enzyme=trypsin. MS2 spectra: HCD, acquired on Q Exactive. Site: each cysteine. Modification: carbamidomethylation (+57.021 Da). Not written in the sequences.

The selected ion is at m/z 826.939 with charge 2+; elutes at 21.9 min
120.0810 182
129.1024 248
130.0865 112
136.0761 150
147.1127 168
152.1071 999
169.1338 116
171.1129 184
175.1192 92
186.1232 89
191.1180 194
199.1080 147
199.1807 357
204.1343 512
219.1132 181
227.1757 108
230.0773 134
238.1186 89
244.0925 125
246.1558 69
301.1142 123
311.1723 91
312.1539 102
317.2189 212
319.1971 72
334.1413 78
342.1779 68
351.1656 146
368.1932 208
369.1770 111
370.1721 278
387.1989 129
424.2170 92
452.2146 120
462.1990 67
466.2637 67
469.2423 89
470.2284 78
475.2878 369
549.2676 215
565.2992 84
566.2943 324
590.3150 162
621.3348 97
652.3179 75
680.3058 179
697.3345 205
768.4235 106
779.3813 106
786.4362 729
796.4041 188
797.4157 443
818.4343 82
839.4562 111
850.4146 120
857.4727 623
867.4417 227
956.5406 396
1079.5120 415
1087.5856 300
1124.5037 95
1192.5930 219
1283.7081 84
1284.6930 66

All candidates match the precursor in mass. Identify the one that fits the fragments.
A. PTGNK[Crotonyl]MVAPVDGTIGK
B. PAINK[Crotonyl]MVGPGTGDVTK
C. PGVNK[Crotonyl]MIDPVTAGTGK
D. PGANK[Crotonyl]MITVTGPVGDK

A, PTGNK[Crotonyl]MVAPVDGTIGK.

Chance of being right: 90%
Peak identities:
y1-18	129.1024
y1-17	130.0865
y1	147.1127
a2	171.1129
y2-18	186.1232
b2	199.1080
y2	204.1343
b3-18	238.1186
internal-NK[Crotonyl]	311.1723
internal-PVD	312.1539
y3	317.2189
a4	342.1779
internal-GNK[Crotonyl]	368.1932
internal-PVDG	369.1770
b4	370.1721
internal-TGNK[Crotonyl]	469.2423
internal-PVDGT	470.2284
y5	475.2878
b5-17	549.2676
b5	566.2943
y6	590.3150
b6-17	680.3058
b6	697.3345
y8-18	768.4235
b7-17	779.3813
y8	786.4362
b7	796.4041
y9-18	839.4562
b8-17	850.4146
y9	857.4727
b8	867.4417
y10	956.5406
y11	1087.5856
y12	1283.7081